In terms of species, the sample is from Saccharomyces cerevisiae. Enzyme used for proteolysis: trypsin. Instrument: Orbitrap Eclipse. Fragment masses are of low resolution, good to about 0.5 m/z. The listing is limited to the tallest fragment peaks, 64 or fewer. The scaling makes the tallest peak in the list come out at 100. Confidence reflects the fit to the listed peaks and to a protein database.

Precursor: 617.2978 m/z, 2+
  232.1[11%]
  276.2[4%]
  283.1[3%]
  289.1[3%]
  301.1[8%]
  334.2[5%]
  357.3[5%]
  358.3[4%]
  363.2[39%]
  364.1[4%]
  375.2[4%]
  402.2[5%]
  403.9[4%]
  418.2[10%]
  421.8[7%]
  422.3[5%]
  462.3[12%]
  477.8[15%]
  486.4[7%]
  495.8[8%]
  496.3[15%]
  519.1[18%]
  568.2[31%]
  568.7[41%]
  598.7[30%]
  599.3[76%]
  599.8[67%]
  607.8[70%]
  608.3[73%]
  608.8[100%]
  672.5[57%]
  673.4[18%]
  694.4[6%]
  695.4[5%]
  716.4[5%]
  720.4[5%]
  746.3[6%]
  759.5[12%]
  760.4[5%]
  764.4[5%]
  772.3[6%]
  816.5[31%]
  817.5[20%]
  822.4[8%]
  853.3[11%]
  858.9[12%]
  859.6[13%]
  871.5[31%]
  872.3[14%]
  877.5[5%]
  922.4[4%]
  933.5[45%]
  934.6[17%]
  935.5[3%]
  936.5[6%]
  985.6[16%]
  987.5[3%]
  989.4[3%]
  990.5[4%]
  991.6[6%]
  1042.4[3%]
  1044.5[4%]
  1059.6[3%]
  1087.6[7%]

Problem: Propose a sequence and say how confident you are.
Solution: SSSTVHM(ox)ELAR [probable]; SSSTVHM(ox)LEAR [unlikely]
Two adjacent residues could be the other way round.

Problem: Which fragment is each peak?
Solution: 363.2 (b4), 364.1 (b4 isotope), 462.3 (b5), 477.8 (y8-H2O++), 599.3 (b6), 608.3 (parent-H2O++), 746.3 (b7), 772.3 (y6), 853.3 (y7-H2O), 871.5 (y7), 872.3 (y7 isotope)

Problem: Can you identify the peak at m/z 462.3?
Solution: Peak m/z 462.3 -> b5: the first 5 residues (SSSTV), charge 1+.

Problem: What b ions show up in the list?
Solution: b4, b5, b6 and b7.

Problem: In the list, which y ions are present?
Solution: y6 and y7.

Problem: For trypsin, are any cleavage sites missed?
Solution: None present.